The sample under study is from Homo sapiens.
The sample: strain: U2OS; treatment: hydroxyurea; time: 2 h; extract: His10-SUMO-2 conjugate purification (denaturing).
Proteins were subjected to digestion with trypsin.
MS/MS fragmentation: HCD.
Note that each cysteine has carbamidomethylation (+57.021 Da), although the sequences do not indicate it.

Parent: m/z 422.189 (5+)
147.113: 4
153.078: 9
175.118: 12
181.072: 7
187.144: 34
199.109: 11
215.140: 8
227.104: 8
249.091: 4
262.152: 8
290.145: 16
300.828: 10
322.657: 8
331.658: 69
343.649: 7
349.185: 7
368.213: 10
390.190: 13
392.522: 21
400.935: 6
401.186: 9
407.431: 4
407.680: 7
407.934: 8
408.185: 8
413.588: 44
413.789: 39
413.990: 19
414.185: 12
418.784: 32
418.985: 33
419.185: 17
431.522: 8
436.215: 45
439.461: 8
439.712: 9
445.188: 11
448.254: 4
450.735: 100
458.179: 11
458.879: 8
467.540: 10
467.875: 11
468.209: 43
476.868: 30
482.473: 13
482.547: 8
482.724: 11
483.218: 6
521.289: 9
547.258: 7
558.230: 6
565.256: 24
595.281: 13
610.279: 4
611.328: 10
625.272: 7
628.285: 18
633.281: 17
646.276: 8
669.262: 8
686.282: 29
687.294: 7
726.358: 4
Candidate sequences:
#1 (carb)-HGDGGRHGDGYRHPESSSR 90%
PTMs: carbamylation on the N-terminus
Elemental formula: C83H123N35O31
Calculated mass: 2105.9124 Da
Cleavages seen: 8 of 18
Measured neutral mass: 2105.909 Da
Interpreted peaks:
- a1, 153.078
- y1, 175.118
- b1, 181.072
- y2, 262.152
- y6-H2O²⁺, 322.657
- y6²⁺, 331.658
- y3, 349.185
- y10³⁺, 392.522
- prec-NH3⁵⁺, 418.784
- prec-NH3⁵⁺ iso1, 418.985
- y4-NH3, 419.185
- y4, 436.215
- b9-NH3²⁺, 458.179
- b13³⁺, 482.547
- y5, 565.256
- b12-NH3²⁺, 646.276